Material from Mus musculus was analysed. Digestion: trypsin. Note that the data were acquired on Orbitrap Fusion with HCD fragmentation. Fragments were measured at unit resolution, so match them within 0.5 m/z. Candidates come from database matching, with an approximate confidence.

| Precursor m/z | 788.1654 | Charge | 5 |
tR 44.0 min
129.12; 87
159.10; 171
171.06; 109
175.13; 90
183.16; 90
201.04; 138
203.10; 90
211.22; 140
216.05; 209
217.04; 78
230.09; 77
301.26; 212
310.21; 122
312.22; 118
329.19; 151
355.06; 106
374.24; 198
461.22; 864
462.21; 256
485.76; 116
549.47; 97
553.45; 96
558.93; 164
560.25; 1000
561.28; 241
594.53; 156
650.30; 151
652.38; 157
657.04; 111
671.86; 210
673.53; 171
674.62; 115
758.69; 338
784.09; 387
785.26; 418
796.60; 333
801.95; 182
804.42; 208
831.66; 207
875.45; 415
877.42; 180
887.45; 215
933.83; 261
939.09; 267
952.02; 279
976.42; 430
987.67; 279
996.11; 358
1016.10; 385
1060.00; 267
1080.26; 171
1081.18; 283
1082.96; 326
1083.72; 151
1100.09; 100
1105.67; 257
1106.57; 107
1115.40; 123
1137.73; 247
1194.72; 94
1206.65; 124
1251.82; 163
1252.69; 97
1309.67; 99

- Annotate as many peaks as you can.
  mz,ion
175.13,y1 +R
374.24,y3 +AQ
461.22,y4 +S
560.25,y5 +V
875.45,y8 +DSL
976.42,y9 +T
1105.67,y10 +E
553.45,y10^2+
1206.65,y11 +T
159.10,b2 +TG
216.05,b3 +G
329.19,b4 +I
1309.67,b13
952.02,b20^2+
1016.10,b21^2+ +Q
1137.73,b23^2+ +EN
758.69,b23^3+
796.60,b24^3+ +L
1251.82,b25^2+ +D
462.21,y4 13C
561.28,y5 13C
1106.57,y10 13C

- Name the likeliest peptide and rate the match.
  1) TGGIGDSRPPSFHPHASGGSQENLDNDTETDSLVSAQR (prob. 0.99)

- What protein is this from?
  Segment polarity protein dishevelled homolog DVL-3 (Dvl3, Q61062), residues 106 to 143.

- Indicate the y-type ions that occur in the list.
  y1, y3, y4, y5, y8, y9, y10 and y11.